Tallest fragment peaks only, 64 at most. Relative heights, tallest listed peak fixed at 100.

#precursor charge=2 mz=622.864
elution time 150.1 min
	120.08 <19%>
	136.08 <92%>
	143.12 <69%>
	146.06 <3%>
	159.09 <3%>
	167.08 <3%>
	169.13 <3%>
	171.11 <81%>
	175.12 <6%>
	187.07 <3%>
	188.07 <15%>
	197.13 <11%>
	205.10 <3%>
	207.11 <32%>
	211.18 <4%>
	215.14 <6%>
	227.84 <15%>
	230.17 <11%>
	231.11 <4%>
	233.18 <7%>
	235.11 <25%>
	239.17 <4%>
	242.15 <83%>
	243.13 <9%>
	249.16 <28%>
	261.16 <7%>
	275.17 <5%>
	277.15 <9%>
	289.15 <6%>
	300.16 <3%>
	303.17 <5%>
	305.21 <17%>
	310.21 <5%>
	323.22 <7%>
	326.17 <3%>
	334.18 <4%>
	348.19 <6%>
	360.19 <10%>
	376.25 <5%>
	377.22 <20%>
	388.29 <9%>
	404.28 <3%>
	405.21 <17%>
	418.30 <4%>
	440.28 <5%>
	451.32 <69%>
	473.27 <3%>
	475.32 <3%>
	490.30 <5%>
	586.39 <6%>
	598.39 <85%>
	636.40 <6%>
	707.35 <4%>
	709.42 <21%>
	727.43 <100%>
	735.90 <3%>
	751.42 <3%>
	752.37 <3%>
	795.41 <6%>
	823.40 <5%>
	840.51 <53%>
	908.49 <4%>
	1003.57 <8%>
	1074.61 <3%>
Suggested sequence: GIAYIEFK(tmtpro)
Assignment confidence: 0.99
Elemental formula: C54[13C]7H94N10[15N]2O15; Calculated mass: 1243.7137 Da; Bonds covered: 6 of 7; Source protein: Nucleolin (NCL, P19338); Residues: 430-437; Observed mass: 1243.713 Da; Order not fixed by the main ion series: G1-I2
Annotation: imm. F at 120.08, imm. Y at 136.08, a_2 at 143.12, b_2 at 171.11, int(AY-CO) at 207.11, int(IE-CO) at 215.14, int(AY) at 235.11, b_3 at 242.15, int(IE) at 243.13, int(YI-CO) at 249.16, int(YI) at 277.15, cleaved tag at 305.21, int(IAY) at 348.19, a_4 at 377.22, b_4 at 405.21, y_1 at 451.32, y_2 at 598.39, y_3-H2O at 709.42, y_3 at 727.43, y_4 at 840.51, y_5 at 1003.57, y_6 at 1074.61

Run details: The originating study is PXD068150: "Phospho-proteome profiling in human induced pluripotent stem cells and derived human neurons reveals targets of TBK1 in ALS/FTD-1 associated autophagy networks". The sample was obtained from Homo sapiens. Sample conditions: method: TMTpro 18-plex, Orbitrap HCD MS2. The digest was prepared with trypsin. Peptides were fragmented with HCD.